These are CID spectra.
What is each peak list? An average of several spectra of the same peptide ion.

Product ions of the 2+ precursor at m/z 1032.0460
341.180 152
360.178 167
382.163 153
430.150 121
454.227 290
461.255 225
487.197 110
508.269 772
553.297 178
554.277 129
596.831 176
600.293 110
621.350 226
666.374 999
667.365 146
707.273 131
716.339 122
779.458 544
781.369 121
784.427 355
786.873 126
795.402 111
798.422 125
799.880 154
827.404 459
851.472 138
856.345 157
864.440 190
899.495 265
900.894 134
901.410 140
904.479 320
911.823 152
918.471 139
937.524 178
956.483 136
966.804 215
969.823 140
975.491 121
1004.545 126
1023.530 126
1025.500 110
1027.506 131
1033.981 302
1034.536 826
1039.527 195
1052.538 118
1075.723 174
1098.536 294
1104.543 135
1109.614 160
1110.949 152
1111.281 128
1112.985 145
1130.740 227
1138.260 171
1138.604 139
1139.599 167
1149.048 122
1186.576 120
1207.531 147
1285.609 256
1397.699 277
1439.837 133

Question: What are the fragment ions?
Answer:
508.269,y(4)
621.350,y(5)
784.427,y(6)
1027.506,y(8)
1098.536,y(9)
1397.699,y(11)
918.471,y(15)^2
975.491,y(17)^2
454.227,b(5)
666.374,b(7)
779.458,b(8)
1023.530,precursor-NH3^2

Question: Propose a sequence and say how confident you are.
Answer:
- IGGPELVLWANEYIPTYK	99%